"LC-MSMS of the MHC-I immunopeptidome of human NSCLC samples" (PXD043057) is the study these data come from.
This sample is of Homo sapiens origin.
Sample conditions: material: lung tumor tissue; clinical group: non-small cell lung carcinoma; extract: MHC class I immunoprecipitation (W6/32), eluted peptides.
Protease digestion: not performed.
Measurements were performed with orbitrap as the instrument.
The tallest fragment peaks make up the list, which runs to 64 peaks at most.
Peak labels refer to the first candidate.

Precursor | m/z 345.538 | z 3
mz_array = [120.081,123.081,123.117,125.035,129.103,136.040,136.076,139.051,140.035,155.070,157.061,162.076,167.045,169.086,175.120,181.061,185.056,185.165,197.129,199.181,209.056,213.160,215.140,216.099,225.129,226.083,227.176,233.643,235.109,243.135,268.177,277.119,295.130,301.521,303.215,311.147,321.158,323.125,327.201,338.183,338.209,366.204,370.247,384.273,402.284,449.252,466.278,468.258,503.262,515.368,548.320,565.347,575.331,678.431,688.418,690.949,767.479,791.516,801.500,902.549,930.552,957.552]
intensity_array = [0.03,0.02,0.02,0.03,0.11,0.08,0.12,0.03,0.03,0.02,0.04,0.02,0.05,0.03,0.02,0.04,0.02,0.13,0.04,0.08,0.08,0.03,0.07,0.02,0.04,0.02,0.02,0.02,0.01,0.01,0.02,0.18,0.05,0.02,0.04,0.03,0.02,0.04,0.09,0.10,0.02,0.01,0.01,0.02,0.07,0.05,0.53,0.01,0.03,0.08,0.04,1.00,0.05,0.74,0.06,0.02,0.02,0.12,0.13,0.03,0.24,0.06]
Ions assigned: 136.08 is imm(Y); 185.17 is int. IV-28; 199.18 is int. II-28; 213.16 is int. IV; 215.14 is int. EI-28; 216.10 is a2; 225.13 is y3-17^2; 226.08 is b2-18; 227.18 is int. II; 233.64 is y3^2; 243.14 is int. EI; 321.16 is y2-17; 338.18 is y2; 384.27 is int. VKR; 449.25 is y3-17; 466.28 is y3; 548.32 is y4-17; 565.35 is y4; 678.43 is y5; 791.52 is y6; 902.55 is y7-18
Shortlist:
  NEIIVKRY | 99%
Modified residues: none; Elemental formula: C47H79N13O13; Calculated mass: 1033.5920 Da; Cleavages seen: 5 of 7; From protein: Ribosome quality control complex subunit NEMF (NEMF, O60524); Precursor neutral mass: 1033.592 Da; Stretches of unproven order: N1-E2, R7-Y8